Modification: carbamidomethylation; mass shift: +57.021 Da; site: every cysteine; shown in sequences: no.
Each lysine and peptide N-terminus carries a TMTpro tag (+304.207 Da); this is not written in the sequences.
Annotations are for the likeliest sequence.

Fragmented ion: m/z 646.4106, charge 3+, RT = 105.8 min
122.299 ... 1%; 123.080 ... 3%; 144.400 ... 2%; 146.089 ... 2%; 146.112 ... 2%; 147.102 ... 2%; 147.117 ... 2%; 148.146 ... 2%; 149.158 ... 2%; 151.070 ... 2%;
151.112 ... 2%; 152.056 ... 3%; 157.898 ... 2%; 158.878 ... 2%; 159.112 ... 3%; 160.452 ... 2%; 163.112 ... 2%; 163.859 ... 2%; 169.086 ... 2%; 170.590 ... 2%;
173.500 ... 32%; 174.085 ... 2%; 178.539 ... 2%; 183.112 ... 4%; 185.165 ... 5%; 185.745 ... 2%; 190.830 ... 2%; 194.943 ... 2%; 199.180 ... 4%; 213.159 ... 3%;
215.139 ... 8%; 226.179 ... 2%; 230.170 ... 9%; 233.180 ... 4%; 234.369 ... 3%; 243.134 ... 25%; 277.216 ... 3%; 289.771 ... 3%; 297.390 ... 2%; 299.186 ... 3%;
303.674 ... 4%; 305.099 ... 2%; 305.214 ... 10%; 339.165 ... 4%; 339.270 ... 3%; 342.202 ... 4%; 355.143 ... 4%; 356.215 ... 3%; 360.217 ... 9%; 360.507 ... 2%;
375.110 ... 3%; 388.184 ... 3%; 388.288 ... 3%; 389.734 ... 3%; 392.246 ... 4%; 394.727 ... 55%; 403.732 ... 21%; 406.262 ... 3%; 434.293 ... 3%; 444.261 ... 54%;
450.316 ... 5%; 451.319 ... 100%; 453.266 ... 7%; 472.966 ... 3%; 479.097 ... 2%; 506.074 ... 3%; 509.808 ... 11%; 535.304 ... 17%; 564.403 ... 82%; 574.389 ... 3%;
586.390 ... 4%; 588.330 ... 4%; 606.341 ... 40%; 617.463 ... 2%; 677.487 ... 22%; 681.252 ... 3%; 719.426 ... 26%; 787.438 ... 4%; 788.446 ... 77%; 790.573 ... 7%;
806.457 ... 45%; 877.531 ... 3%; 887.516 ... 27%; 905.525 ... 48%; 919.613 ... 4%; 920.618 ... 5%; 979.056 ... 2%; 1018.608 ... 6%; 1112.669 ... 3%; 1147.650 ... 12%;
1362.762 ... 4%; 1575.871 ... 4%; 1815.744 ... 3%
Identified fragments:
451.319,y1 +K
564.403,y2 +L
677.487,y3 +L
790.573,y4 +L
919.613,y5 +E
406.262,b1 +T
535.304,b2 +E
606.341,b3 +A
719.426,b4 +L
806.457,b5 +S
905.525,b6 +V
1018.608,b7 +I
1147.650,b8 +E
434.293,y1-NH3
588.330,b3-H2O
788.446,b5-H2O
887.516,b6-H2O
877.531,a6
185.165,int. VI-CO
213.159,int. VI
215.139,int. IE-CO
243.134,int. IE
342.202,int. VIE
356.215,int. IEL
305.214,intact tag
ID: TEALSVIELLLK
Confidence: 99%
Could also be: none in contention
Precursor mass error: -0.3 ppm
Bond coverage: 11 of 11
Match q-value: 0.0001
Protein: Ecm29 proteasome adaptor and scaffold (Ecpas, A0A8I6A123)
Protein positions: 1824-1835
Measured neutral mass: 1936.210 Da

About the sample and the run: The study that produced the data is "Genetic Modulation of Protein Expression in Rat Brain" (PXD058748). The sample comes from Rattus norvegicus. Sample conditions: material: whole brain. The protease here was trypsin. How were the spectra acquired? On Orbitrap Fusion, using HCD.